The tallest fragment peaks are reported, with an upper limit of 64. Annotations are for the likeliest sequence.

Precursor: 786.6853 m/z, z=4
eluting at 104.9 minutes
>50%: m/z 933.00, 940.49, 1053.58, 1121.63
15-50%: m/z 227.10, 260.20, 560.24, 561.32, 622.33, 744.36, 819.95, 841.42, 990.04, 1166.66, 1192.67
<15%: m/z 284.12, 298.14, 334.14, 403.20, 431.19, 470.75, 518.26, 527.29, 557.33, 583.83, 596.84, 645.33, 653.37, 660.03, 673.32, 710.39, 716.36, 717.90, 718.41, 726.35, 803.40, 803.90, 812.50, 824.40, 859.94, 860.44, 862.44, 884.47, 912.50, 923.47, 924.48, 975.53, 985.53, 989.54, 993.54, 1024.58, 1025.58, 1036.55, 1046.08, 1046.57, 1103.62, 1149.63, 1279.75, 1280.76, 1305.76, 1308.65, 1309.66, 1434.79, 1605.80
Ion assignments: -
Proposed sequence: none found
Measured neutral mass: 3142.712 Da

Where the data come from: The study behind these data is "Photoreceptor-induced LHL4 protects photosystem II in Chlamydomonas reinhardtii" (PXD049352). Sample species: Chlamydomonas reinhardtii. The digestion used trypsin. Instrument: Orbitrap Exploris 480.